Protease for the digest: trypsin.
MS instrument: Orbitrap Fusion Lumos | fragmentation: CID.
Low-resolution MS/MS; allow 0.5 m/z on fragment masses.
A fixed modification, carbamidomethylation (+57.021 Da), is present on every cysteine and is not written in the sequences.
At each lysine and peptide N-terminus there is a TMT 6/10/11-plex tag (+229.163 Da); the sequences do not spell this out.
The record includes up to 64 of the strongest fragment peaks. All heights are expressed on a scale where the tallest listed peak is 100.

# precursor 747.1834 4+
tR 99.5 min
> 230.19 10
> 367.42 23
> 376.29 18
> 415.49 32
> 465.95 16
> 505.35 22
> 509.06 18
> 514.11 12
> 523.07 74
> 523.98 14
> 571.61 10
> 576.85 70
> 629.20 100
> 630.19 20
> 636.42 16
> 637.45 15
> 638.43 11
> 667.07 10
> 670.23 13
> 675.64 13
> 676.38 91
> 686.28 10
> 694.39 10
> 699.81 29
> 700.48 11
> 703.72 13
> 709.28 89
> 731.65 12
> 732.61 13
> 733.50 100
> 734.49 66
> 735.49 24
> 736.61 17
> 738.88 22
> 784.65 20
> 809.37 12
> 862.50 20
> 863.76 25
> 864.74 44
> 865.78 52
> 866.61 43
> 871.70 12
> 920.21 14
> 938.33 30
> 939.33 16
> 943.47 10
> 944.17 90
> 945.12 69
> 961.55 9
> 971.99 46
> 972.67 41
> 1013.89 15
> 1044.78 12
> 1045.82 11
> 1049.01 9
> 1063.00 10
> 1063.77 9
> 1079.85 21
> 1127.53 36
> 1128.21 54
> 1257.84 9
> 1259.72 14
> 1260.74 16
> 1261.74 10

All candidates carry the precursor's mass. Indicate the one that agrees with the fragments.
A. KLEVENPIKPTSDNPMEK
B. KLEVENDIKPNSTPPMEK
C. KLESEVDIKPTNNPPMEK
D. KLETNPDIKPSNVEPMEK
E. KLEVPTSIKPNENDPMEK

Candidate D: KLETNPDIKPSNVEPMEK. How many b and y ions does each candidate match? 10 for A, 10 for B, 16 for C, 26 for D and 10 for E.

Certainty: firm, 99%
Annotated peaks:
- 367.42: y4++
- 376.29: y1
- 415.49: b3++
- 465.95: b4++
- 505.35: y2
- 523.07: b5++
- 571.61: b6++ or y11-H2O+++
- 629.20: b7++
- 636.42: y3
- 686.28: y14+++
- 700.48: b2
- 733.50: y4
- 809.37: y10++
- 862.50: y5
- 865.78: y11++
- 943.47: y6-H2O
- 961.55: y6
- 971.99: y13++
- 1044.78: b5
- 1063.00: b13++
- 1127.53: b14++
- 1259.72: y9